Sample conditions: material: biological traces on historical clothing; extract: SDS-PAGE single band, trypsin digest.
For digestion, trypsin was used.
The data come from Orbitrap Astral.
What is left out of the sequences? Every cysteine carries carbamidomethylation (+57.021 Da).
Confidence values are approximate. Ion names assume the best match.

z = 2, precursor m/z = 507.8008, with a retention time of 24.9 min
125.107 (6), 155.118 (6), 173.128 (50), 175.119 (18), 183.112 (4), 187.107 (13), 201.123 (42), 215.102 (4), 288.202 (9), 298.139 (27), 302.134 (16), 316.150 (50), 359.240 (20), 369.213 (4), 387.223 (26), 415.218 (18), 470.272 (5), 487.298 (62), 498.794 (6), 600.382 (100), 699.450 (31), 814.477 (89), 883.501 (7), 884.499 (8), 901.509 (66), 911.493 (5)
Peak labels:
175.119  y1
288.202  y2
359.240  y3
487.298  y4
600.382  y5
699.450  y6
814.477  y7
901.509  y8
201.123  b2
316.150  b3
415.218  b4
470.272  y4-NH3
883.501  y8-H2O
183.112  b2-H2O
298.139  b3-H2O
173.128  a2
387.223  a4
498.794  precursor-H2O++
187.107  internal DV-CO
215.102  internal DV
302.134  internal SDV
884.499  y8-H2O 13C
Rank 1: LSDVLQAIR (firm)
Modified residues: none
Elemental formula: C44H79N13O14
Explained intensity: 97%
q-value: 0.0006
Precursor neutral mass: 1013.587 Da
Residues whose order the peaks leave open: none